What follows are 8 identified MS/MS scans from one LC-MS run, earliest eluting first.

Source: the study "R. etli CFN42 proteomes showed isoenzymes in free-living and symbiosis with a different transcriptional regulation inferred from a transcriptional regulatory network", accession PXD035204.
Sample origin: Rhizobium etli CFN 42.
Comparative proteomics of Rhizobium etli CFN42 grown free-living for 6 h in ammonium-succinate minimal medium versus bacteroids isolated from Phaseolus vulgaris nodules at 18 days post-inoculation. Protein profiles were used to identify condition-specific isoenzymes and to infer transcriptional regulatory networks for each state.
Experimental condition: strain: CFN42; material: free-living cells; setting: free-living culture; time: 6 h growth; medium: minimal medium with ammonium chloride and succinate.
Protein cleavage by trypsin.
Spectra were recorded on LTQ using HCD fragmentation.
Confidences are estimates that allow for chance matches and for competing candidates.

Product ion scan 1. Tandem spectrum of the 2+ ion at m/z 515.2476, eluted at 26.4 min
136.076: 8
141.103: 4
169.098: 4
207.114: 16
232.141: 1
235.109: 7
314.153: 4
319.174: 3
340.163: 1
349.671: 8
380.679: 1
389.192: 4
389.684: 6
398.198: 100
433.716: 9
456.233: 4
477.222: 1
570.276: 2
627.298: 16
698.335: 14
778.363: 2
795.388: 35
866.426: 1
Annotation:
- y8²⁺, 398.198
- y8, 795.388
- y6, 627.298
- a2, 207.114
- y7, 698.335
- y9²⁺, 433.716
- y7²⁺, 349.671
- imm(Y), 136.076
- b2, 235.109
- y8-NH3²⁺, 389.684
- int. AP, 169.098
- int. AP-CO, 141.103
- y6²⁺, 314.153
- y8-H2O²⁺, 389.192
- y4, 456.233
- y3, 319.174
- y5, 570.276
- y8-NH3, 778.363
- int. PAGN, 340.163
- y9, 866.426
- int. PAGNH, 477.222
- y2, 232.141
Assignment: YAPAGNHSGR - 99%

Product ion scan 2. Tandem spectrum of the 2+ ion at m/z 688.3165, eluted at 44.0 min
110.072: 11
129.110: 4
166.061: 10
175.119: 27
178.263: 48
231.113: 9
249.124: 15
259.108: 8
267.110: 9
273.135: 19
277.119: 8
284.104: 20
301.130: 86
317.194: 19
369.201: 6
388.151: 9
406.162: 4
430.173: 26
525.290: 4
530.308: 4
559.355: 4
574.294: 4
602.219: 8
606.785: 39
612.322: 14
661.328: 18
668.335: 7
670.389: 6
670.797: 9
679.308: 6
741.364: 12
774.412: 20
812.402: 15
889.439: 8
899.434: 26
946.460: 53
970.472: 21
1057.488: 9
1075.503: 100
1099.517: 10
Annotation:
- y11, 1075.503
- b2, 301.130
- y10, 946.460
- y12²⁺, 606.785
- y1, 175.119
- b3, 430.173
- y8, 774.412
- a2, 273.135
- y3, 317.194
- y7, 661.328
- imm(H), 110.072
- int. HE, 267.110
- y11-H2O, 1057.488
- y9, 889.439
- b5, 602.219
- prec-H2O²⁺, 679.308
- y6, 574.294
Assignment: YHEGDISAADAAR - 99%

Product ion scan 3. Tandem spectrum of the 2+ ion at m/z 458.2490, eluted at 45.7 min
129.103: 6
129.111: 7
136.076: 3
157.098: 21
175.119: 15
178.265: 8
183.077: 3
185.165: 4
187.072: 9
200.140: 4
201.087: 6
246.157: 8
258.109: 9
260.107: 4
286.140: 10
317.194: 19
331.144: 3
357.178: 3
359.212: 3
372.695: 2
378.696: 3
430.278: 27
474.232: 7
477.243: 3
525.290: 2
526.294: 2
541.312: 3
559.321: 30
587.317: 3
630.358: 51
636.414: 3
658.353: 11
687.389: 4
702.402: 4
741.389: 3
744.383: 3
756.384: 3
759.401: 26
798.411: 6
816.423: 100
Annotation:
- y8, 816.423
- y6, 630.358
- y5, 559.321
- y4, 430.278
- y7, 759.401
- b2, 157.098
- y3, 317.194
- y1, 175.119
- b3, 286.140
- int. GE, 187.072
- int. GEA, 258.109
- y2, 246.157
- a2, 129.103
- y8-H2O, 798.411
- int. EA, 201.087
- y5-H2O, 541.312
- int. EA-H2O, 183.077
- b4, 357.178
Assignment: VGEAELAAR - 99%
Probable second peptide in the scan: MQALPSDR, 2+, precursor 459.23. Ions: b2 260.107, b3 331.144, y4 474.232, y5 587.317, y6 658.353

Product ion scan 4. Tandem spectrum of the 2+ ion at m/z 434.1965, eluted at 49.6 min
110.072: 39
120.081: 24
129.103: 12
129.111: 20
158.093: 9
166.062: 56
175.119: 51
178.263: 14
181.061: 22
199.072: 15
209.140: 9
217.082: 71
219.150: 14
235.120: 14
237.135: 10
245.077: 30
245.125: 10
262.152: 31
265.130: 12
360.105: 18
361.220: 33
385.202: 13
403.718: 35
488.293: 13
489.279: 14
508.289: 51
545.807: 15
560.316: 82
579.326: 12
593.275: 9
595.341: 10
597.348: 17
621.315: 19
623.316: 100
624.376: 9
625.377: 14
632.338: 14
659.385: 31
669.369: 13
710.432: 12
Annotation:
- y5, 623.316
- a2, 217.082
- y4, 508.289
- y1, 175.119
- y3, 361.220
- y2, 262.152
- b2, 245.077
- imm(F), 120.081
- b3, 360.105
- y2-NH3, 245.125
- y1-NH3, 158.093
Assignment: DEDFVSR - 99%

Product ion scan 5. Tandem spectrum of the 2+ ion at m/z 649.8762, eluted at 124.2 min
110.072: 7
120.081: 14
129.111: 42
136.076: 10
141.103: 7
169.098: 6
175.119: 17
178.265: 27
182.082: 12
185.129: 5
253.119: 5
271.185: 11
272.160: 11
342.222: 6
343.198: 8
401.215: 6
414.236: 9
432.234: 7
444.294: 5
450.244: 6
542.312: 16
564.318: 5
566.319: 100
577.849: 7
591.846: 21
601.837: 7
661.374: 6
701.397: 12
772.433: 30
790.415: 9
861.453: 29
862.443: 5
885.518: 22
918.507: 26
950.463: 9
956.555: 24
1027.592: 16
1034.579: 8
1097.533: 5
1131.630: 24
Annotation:
- y7, 772.433
- y9, 956.555
- y8, 885.518
- y1, 175.119
- y10, 1027.592
- y6, 701.397
- b3, 272.160
- b5, 414.236
- b4, 343.198
- y4, 444.294
Assignment: SALAALAQEGIVR - 99%

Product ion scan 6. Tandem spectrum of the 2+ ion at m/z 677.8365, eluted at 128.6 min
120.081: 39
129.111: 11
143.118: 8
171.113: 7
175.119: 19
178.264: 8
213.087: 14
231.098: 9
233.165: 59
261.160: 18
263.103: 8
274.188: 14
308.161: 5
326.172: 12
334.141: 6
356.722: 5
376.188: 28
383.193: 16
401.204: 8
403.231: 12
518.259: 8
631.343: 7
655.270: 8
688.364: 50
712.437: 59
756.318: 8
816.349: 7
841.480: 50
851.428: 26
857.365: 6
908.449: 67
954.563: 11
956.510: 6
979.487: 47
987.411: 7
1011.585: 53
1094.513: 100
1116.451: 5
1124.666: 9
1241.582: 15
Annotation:
- y10, 1094.513
- y8, 908.449
- a2, 233.165
- y6, 688.364
- y9, 979.487
- imm(F), 120.081
- b3, 376.188
- y7, 851.428
- y1, 175.119
- b2, 261.160
- y11, 1241.582
- y2, 274.188
- y3, 403.231
- y4, 518.259
- int. GL-CO, 143.118
- int. FD, 263.103
- int. GL, 171.113
- y5, 631.343
- int. FDA, 334.141
Assignment: LFDAGYGLDEVR - 99%

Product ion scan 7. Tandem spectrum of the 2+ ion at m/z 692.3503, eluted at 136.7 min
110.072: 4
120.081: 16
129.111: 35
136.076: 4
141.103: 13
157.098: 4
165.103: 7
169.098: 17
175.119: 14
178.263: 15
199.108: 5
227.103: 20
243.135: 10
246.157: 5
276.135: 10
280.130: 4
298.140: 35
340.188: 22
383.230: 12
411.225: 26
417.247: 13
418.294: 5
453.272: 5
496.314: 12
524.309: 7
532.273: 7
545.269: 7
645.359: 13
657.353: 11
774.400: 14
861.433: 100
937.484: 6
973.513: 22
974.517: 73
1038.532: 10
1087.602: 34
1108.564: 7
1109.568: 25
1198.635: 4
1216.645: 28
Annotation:
- imm(F), 120.081
- y1, 175.119
- b2, 276.135
- y10, 1108.564
- y2, 246.157
Assignment: FQATSDIIDFAR - 90%

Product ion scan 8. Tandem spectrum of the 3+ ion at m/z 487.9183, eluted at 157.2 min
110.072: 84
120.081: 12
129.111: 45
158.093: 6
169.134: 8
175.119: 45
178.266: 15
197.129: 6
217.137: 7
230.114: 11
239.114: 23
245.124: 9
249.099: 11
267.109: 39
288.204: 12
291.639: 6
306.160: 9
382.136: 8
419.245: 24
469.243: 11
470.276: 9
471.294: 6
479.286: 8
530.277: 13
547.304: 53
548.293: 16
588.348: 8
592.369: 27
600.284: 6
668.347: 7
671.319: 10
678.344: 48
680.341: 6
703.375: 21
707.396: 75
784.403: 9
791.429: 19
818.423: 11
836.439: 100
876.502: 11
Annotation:
- y4, 547.304
- y5, 678.344
- y1, 175.119
- y3, 419.245
- y6, 791.429
- y4-NH3, 530.277
- y2, 288.204
- b7, 671.319
- b8, 784.403
- y1-NH3, 158.093
- b6, 600.284
Assignment: GPMVQSALMQMLR - 99%